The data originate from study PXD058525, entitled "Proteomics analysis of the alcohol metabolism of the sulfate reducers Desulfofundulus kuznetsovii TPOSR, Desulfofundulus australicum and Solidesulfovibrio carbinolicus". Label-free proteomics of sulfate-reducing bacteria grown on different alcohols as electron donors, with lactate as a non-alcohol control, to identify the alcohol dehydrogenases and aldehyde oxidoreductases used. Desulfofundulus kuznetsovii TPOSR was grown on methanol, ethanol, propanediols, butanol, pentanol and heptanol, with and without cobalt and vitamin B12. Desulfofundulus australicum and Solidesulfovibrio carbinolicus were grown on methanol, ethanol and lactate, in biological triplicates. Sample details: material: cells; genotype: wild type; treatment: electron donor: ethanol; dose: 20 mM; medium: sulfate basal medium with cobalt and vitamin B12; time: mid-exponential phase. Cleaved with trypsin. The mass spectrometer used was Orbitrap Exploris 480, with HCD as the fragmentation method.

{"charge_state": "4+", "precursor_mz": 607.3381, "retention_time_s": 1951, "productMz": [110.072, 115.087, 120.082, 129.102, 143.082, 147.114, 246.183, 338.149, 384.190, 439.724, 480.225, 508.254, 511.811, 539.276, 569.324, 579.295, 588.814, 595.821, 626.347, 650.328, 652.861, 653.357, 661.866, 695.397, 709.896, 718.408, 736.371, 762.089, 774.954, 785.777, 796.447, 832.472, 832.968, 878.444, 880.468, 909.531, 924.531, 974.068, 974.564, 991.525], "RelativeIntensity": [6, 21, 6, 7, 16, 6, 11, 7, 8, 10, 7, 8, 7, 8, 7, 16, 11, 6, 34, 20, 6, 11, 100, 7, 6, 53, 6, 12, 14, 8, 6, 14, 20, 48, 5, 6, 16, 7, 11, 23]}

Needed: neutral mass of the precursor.
In daltons, 2425.323, from (m/z − 1.00728) × 4.

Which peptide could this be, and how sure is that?
AAAEHVALDLLANDLLQRHEVK, 99%

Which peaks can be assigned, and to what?
147.114,y1
246.183,y2
796.447,y6
909.531,y7
511.811,y8++
569.324,y9++
626.347,y10++
661.866,y11++
718.408,y12++
774.954,y13++
832.472,y14++
924.531,y16++
974.068,y17++
695.397,y18+++
762.089,y20+++
785.777,y21+++
143.082,b2
480.225,b5
579.295,b6
650.328,b7
878.444,b9
439.724,b9++
991.525,b10
129.102,y1-H2O
652.861,y11-H2O++
653.357,y11-NH3++
709.896,y12-NH3++
115.087,a2
338.149,internal-AEH
110.072,imm(H)
832.968,y14++ isotope
974.564,y17++ isotope